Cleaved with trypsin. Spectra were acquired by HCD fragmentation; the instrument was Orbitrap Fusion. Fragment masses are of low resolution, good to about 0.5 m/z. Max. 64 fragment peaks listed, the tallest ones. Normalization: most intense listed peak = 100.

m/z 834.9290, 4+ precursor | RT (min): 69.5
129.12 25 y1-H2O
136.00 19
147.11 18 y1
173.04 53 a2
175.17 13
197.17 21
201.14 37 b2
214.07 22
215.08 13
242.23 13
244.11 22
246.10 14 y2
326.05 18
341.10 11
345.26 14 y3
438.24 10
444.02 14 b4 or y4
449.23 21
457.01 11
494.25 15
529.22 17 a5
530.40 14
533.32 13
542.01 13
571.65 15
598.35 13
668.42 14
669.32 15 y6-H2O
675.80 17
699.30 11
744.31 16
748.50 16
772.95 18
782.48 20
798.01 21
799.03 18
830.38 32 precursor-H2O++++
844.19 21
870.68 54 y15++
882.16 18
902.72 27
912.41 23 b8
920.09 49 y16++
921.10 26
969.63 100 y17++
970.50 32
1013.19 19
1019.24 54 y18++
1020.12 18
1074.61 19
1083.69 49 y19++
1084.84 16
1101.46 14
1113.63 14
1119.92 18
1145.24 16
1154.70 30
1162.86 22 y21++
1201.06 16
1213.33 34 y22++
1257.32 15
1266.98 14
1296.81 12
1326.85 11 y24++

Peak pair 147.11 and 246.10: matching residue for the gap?
Spacing 98.99 -> valine (V), residue mass 99.07.

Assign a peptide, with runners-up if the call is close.
TVNELQNLTSAEVVVPRDQTPDENDQVVVK
Probability correct: 99%

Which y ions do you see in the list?
y1, y2, y3, y15, y16, y17, y18, y19, y21, y22 and y24.

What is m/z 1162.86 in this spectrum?
m/z 1162.86: y21++, the last 21 residues (SAEVVVPRDQTPDENDQVVVK), charge 2+.

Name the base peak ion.
Peak at m/z 969.63, assigned y17++: the last 17 residues (VVPRDQTPDENDQVVVK), charge 2+.

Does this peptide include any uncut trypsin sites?
1 in total, after R17.